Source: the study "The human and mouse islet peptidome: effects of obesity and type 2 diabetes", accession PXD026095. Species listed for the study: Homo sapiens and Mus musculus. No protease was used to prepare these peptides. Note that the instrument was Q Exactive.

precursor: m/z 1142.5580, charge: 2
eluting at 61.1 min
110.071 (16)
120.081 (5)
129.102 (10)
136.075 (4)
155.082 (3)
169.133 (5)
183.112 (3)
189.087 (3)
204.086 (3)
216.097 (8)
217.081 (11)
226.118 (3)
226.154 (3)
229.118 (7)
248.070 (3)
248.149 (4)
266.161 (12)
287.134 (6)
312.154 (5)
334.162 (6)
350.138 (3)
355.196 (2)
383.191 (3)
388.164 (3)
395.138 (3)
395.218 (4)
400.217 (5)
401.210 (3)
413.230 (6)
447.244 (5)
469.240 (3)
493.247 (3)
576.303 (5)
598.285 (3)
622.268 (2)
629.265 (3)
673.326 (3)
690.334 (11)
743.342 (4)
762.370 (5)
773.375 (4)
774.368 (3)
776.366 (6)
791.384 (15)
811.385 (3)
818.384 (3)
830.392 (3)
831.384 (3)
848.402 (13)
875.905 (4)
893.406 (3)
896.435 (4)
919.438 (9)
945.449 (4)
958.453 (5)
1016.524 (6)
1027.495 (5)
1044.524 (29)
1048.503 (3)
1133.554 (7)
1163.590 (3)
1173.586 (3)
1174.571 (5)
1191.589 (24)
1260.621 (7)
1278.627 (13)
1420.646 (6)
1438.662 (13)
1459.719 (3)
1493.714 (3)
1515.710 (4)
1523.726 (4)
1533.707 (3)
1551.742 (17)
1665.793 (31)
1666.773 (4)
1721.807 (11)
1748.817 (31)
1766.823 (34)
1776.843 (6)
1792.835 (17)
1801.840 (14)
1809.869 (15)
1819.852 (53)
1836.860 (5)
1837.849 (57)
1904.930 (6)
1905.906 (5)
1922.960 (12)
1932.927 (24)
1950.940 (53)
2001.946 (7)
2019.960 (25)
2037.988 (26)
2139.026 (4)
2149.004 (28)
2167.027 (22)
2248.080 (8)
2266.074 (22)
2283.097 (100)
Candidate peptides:
- HKFYNTGPVFSC(+57.02)LNTALSEV	high, 98%
PTMs: carbamidomethylation on C12 | Chemical formula: C103H154N26O31S | Mass error: +0.9 ppm | Share of listed intensity explained: 72% | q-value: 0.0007 | From protein: Urocortin-3 (Ucn3, Q924A4) | Residues: 24-43 | Measured neutral mass: 2283.101 Da | Residues whose order the peaks leave open: H1-K2
Interpreted peaks: y3 334.162 | y4 447.244 | y14 1493.714 | b2 266.161 | b3 413.230 | b4 576.303 | b5 690.334 | b6 791.384 | b7 848.402 | b8 945.449 | b9 1044.524 | b10 1191.589 | b11 1278.627 | b12 1438.662 | b13 1551.742 | b13^2 776.366 | b14 1665.793 | b15 1766.823 | b16 1837.849 | b16^2 919.438 | b17 1950.940 | b18 2037.988 | b19 2167.027 | y2-H2O 229.118 | y18-NH3 2001.946 | b2-H2O 248.149 | b3-H2O 395.218 | b6-H2O 773.375 | b6-NH3 774.368 | b7-H2O 830.392 | b7-NH3 831.384 | b9-NH3 1027.495 | b10-H2O 1173.586 | b10-NH3 1174.571 | b11-H2O 1260.621 | b12-H2O 1420.646 | b13-H2O 1533.707 | b15-H2O 1748.817 | b16-H2O 1819.852 | b17-H2O 1932.927 | b18-H2O 2019.960 | b19-H2O 2149.004 | a9 1016.524 | a10 1163.590 | a16 1809.869 | a17 1922.960 | a19 2139.026 | precursor-H2O^2 1133.554 | int(GP) 155.082 | int(SE-CO) 189.087 | int(NT) 216.097 | int(SE) 217.081 | int(SC(+57.02)) 248.070 | int(NTA) 287.134 | int(TGPV) 355.196 | int(C(+57.02)LN) 388.164 | int(FSC(+57.02)) 395.138 | int(LNTA) 400.217 | imm H 110.071 | imm F 120.081 | imm Y 136.075